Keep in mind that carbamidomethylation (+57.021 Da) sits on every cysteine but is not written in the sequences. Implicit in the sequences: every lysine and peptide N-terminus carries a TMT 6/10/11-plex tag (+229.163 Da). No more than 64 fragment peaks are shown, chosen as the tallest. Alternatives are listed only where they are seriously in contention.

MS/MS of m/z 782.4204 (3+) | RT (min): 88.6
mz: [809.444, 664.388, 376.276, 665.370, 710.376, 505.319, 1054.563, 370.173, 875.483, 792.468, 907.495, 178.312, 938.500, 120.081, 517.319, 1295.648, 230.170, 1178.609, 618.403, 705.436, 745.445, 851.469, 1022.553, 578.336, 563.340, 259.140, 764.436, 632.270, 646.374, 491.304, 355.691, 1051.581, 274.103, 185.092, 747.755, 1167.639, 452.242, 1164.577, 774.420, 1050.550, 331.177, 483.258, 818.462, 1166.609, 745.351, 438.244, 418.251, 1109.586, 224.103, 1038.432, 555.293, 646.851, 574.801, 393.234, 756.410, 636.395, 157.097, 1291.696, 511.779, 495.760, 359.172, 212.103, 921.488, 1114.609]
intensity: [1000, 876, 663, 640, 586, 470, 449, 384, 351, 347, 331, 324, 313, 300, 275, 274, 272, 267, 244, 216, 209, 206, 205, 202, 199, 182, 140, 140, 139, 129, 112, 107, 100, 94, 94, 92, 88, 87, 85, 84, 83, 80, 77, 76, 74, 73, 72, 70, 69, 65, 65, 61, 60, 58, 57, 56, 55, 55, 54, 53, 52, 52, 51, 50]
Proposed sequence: YVAM[Oxidation]VPSGQIFDSSLEK, 0.99
Modifications: oxidation on M4; Calculated mass: 2344.2390 Da; Mass error: +0.1 ppm; Share of listed intensity explained: 54%; Precursor neutral mass: 2344.239 Da; Cleavage: one end was not made by the enzyme
Peak identities:
* 120.081 = immonium F
* 157.097 = int PS-CO
* 185.092 = int PS
* 230.170 = intact tag
* 370.173 = int PSGQ
* 376.276 = y1
* 393.234 = b1
* 483.258 = int PSGQI
* 505.319 = y2
* 563.340 = b3
* 618.403 = y3
* 646.374 = b4-CH4SO
* 705.436 = y4
* 710.376 = b4
* 745.445 = b5-CH4SO
* 792.468 = y5
* 809.444 = b5
* 907.495 = y6
* 1022.553 = a8
* 1050.550 = b8
* 1054.563 = y7
* 1114.609 = b9-CH4SO
* 1167.639 = y8
* 1178.609 = b9
* 1291.696 = b10

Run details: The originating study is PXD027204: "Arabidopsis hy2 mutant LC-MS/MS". Biological source: Arabidopsis thaliana. Recorded for this sample: strain: Col-4; material: seedlings; genotype: wild type; medium: half-strength Murashige and Skoog, 1% sucrose, agar; fraction: 5. Protein cleavage by trypsin. Peptides were fragmented with HCD and the spectra were recorded on Orbitrap Fusion Lumos.